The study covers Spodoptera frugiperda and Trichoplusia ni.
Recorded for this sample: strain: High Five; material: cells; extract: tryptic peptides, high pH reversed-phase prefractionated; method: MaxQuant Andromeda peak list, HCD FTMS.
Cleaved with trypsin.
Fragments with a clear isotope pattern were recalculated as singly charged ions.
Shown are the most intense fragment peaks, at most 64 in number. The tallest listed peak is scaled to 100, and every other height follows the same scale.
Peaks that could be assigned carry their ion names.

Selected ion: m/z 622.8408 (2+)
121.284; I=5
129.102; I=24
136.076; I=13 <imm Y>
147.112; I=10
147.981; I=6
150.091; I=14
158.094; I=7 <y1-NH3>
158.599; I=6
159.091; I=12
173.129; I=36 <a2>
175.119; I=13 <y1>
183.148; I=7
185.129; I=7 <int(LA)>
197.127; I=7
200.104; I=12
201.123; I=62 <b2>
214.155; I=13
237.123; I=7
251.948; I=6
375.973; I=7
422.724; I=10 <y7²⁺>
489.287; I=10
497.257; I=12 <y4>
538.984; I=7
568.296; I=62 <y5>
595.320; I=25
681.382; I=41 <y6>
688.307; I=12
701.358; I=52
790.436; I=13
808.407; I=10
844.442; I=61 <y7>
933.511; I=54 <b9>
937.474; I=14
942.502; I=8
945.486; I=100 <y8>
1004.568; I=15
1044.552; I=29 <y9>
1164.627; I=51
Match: SLVTYLAANHR
Conf.: very strong, 99%
PTMs: none
Precursor mass error: -0.2 ppm
Protein: EIF-2-alpha kinase activator GCN1 (LOC113504678, A0A7E5WRW0)
Protein positions: 71-81
Species: Trichoplusia ni
Precursor neutral mass: 1243.667 Da